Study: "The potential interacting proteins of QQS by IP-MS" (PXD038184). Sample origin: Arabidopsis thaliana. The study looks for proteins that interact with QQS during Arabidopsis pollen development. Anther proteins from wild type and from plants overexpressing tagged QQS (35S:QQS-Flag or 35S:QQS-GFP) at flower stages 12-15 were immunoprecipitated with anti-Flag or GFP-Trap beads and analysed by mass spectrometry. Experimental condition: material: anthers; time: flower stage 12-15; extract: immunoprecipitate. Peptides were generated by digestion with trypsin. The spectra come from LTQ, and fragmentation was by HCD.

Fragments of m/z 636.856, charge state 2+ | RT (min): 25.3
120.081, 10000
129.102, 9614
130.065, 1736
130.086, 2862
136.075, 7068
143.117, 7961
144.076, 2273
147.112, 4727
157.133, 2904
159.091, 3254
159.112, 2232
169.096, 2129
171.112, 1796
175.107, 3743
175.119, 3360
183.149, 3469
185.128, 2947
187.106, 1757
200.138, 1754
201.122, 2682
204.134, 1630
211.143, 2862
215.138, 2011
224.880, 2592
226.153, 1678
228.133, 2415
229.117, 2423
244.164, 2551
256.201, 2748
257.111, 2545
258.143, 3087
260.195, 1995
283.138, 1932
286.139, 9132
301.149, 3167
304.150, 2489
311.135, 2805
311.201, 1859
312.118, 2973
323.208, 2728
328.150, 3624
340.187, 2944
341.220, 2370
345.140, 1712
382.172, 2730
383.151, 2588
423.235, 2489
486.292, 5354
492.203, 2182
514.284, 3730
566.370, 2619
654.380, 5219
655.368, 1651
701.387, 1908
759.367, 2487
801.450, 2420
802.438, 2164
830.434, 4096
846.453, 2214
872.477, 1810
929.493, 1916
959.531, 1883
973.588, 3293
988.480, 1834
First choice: LAEISDLVD[+57.0215]LK
Match confidence: unlikely
Close rivals: LAEISD[+57.0215]LVDLK - unlikely
Measured neutral mass: 1271.697 Da
Peak annotations, taking the likeliest candidate:
120.081, 10000 n/a
129.102, 9614 y_1-H2O
130.065, 1736 n/a
130.086, 2862 y_1-NH3
136.075, 7068 n/a
143.117, 7961 n/a
144.076, 2273 n/a
147.112, 4727 y_1
157.133, 2904 a_2
159.091, 3254 n/a
159.112, 2232 n/a
169.096, 2129 n/a
171.112, 1796 n/a
175.107, 3743 n/a
175.119, 3360 n/a
183.149, 3469 n/a
185.128, 2947 b_2
187.106, 1757 n/a
200.138, 1754 n/a
201.122, 2682 n/a
204.134, 1630 n/a
211.143, 2862 n/a
215.138, 2011 n/a
224.880, 2592 n/a
226.153, 1678 n/a
228.133, 2415 n/a
229.117, 2423 n/a
244.164, 2551 n/a
256.201, 2748 n/a
257.111, 2545 n/a
258.143, 3087 n/a
260.195, 1995 y_2
283.138, 1932 n/a
286.139, 9132 n/a
301.149, 3167 n/a
304.150, 2489 n/a
311.135, 2805 n/a
311.201, 1859 n/a
312.118, 2973 n/a
323.208, 2728 n/a
328.150, 3624 n/a
340.187, 2944 n/a
341.220, 2370 n/a
345.140, 1712 n/a
382.172, 2730 n/a
383.151, 2588 n/a
423.235, 2489 n/a
486.292, 5354 a_5
492.203, 2182 n/a
514.284, 3730 b_5
566.370, 2619 n/a
654.380, 5219 n/a
655.368, 1651 n/a
701.387, 1908 n/a
759.367, 2487 n/a
801.450, 2420 n/a
802.438, 2164 n/a
830.434, 4096 n/a
846.453, 2214 y_7
872.477, 1810 n/a
929.493, 1916 n/a
959.531, 1883 y_8
973.588, 3293 n/a
988.480, 1834 n/a